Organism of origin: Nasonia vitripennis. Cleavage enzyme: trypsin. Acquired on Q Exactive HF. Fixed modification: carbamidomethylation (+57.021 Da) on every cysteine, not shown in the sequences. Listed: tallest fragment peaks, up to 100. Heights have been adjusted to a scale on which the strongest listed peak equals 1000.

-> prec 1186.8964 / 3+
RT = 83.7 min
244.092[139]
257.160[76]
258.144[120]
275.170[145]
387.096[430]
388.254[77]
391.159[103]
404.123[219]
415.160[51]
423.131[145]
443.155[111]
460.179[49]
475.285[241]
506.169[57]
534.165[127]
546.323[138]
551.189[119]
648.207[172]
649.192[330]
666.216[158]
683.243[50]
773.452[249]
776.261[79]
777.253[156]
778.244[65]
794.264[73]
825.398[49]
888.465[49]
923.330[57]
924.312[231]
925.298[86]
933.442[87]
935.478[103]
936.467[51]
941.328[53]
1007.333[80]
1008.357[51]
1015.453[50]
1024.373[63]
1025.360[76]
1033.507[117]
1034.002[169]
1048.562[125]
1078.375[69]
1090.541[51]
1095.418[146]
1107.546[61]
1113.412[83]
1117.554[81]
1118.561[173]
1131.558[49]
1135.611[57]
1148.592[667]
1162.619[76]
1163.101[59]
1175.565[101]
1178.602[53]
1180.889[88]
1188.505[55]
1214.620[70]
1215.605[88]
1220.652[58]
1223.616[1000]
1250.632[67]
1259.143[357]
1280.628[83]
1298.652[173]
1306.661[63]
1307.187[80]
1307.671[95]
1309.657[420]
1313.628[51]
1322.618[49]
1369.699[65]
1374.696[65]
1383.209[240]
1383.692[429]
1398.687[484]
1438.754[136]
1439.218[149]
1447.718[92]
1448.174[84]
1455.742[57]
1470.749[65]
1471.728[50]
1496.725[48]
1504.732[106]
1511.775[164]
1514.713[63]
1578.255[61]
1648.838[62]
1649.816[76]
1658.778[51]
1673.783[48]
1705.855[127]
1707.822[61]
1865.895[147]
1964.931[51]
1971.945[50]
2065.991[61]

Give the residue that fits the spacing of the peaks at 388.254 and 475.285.
It works out to 87.031, which fits serine (S) (residue mass 87.032).

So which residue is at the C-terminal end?
Lysine, symbol K.

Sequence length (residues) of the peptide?
Its length is 31 residues.

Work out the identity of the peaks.
275.170  y_2
388.254  y_3
475.285  y_4
546.323  y_5
773.452  y_7
888.465  y_8
1148.592  y_10
1398.687  y_12
1511.775  y_13
1648.838  y_14
1705.855  y_15
1865.895  y_16
933.442  y_16^2
1964.931  y_17
2065.991  y_18
1033.507  y_18^2
1118.561  y_20^2
1223.616  y_22^2
1259.143  y_23^2
1309.657  y_24^2
1383.209  y_25^2
1504.732  y_27^2
1578.255  y_28^2
244.092  b_2
404.123  b_3
551.189  b_4
666.216  b_5
794.264  b_6
941.328  b_7
1113.412  b_9
257.160  y_2-H2O
258.144  y_2-NH3
1131.558  y_10-NH3
1214.620  y_22-H2O^2
1250.632  y_23-NH3^2
1374.696  y_25-NH3^2
387.096  b_3-NH3
534.165  b_4-NH3
648.207  b_5-H2O
649.192  b_5-NH3
776.261  b_6-H2O
777.253  b_6-NH3
923.330  b_7-H2O
924.312  b_7-NH3
1024.373  b_8-H2O
1025.360  b_8-NH3
1095.418  b_9-H2O
1015.453  b_18-H2O^2
1180.889  p-H2O^3
391.159  internal-FDQ
423.131  internal-DCF
1034.002  y_18^2+i

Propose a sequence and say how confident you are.
QDCFDQFTAPLGLTVCGHISYPYDNLASIQK
Match confidence: high

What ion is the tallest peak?
Ion: y_22^2. m/z: 1223.616. Corresponds to the last 22 residues (PLGLTVCGHISYPYDNLASIQK), charge 2+.